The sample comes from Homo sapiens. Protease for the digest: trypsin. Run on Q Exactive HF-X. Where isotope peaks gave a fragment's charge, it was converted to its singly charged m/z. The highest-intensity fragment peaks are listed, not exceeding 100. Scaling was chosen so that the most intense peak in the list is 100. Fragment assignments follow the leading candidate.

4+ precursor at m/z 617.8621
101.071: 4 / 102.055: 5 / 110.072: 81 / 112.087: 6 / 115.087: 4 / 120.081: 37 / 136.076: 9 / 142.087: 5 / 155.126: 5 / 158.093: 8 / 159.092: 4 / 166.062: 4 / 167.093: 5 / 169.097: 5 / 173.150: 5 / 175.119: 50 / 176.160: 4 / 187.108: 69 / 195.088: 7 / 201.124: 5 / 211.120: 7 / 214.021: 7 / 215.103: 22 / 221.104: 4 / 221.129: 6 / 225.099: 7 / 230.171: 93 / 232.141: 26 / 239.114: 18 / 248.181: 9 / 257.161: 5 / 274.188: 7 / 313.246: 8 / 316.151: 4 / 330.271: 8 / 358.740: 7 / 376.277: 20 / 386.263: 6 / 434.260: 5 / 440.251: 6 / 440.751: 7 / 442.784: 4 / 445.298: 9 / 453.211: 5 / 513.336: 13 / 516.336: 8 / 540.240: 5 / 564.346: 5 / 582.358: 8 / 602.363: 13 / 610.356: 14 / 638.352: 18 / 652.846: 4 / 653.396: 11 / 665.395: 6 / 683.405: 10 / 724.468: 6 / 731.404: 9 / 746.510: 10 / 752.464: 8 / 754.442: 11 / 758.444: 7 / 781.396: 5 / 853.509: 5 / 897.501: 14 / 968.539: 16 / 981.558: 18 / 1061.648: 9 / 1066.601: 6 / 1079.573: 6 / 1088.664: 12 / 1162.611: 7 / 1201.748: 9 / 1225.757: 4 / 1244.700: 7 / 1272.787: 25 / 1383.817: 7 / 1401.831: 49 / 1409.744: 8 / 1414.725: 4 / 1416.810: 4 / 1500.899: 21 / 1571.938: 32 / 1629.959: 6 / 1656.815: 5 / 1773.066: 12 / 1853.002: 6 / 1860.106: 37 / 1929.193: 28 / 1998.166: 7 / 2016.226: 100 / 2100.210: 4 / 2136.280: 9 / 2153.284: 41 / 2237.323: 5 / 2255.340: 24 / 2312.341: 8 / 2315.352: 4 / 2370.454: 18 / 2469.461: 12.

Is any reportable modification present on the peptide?
Yes: a TMT 6/10/11-plex tag on K6 and a TMT 6/10/11-plex tag on K12.

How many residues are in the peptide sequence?
A total of 19 residues.

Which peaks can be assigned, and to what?
m/z 175.119: y1
m/z 274.188: y2
m/z 602.363: y6
m/z 731.404: y7
m/z 1088.664: y8
m/z 1201.748: y9
m/z 1272.787: y10
m/z 1401.831: y11
m/z 1500.899: y12
m/z 1571.938: y13
m/z 1929.193: y14
m/z 2016.226: y15
m/z 2153.284: y16
m/z 215.103: b2
m/z 316.151: b3
m/z 453.211: b4
m/z 540.240: b5
m/z 897.501: b6
m/z 968.539: b7
m/z 158.093: y1-NH3
m/z 257.161: y2-NH3
m/z 1383.817: y11-H2O
m/z 2237.323: y17-NH3
m/z 440.251: b6-H2O 2+
m/z 187.108: a2
m/z 201.124: int. VT
m/z 211.120: int. TH-CO
m/z 221.104: int. TH-H2O
m/z 225.099: int. HS
m/z 239.114: int. TH
m/z 445.298: int. SK(tmt)
m/z 516.336: int. SK(tmt)A
m/z 564.346: int. HSK(tmt)-H2O
m/z 582.358: int. HSK(tmt)
m/z 653.396: int. HSK(tmt)A
m/z 683.405: int. THSK(tmt)
m/z 102.055: imm E
m/z 110.072: imm H
m/z 112.087: imm R-NH3
m/z 230.171: cleaved tag

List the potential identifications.
#1 DVTHSK(tmt)AVEALK(tmt)EAGSIVR: 99%

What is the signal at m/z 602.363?
Peak m/z 602.363 -> y6: the last 6 residues (AGSIVR), charge 1+.

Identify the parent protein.
Disks large homolog 1 (DLG1, Q12959), residues 286 to 304.

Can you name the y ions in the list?
y1, y2, y6, y7, y8, y9, y10, y11, y12, y13, y14, y15 and y16.